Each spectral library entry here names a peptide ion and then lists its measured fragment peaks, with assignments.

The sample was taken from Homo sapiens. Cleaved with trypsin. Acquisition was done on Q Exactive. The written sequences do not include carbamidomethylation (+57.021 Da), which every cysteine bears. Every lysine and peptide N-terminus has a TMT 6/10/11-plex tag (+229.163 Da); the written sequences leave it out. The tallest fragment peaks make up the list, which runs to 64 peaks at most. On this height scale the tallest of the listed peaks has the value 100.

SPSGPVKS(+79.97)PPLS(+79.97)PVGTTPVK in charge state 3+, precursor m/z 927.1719
(230.170 100) "intact tag"
(572.396 56) "y3"
(590.857 44) "b8-H3PO4²⁺"
(376.275 35) "y1"
(878.531 34)
(317.202 32) "b1"
(248.180 26)
(289.207 19) "a1"
(862.186 18)
(778.960 17)
(831.511 17) "y6"
(1027.631 17) "y8"
(625.386 15)
(673.446 14) "y4"
(599.863 13)
(864.515 13)
(556.346 13) "b7²⁺"
(173.149 12)
(863.531 12)
(558.308 11) "b4"
(639.385 10) "b9-H3PO4²⁺"
(1180.704 10) "b8-H3PO4"
(726.433 10)
(868.195 10)
(671.426 9)
(1403.837 9) "y12-H3PO4"
(473.327 8)
(186.152 7)
(869.532 7)
(861.855 7)
(167.081 6)
(195.112 6)
(169.133 6)
(930.573 6) "y7"
(730.453 6)
(110.071 6)
(1143.689 6)
(377.217 6)
(887.536 6)
(755.433 6)
(1096.655 6) "y9-H3PO4"
(788.468 5)
(188.159 5)
(1601.942 5)
(813.493 5) "y6-H2O"
(485.326 5)
(138.055 5)
(183.148 5)
(482.805 5)
(185.092 5)
(1215.221 5)
(336.218 5)
(1029.618 5)
(1156.671 5)
(438.233 4) "PSGPV internal"
(299.191 4)
(574.335 4)
(155.125 4)
(1833.504 4)
(501.284 4) "b3"
(956.556 4)
(577.869 4)
(1240.727 4)
(175.119 4)
Confidence in the match: 99%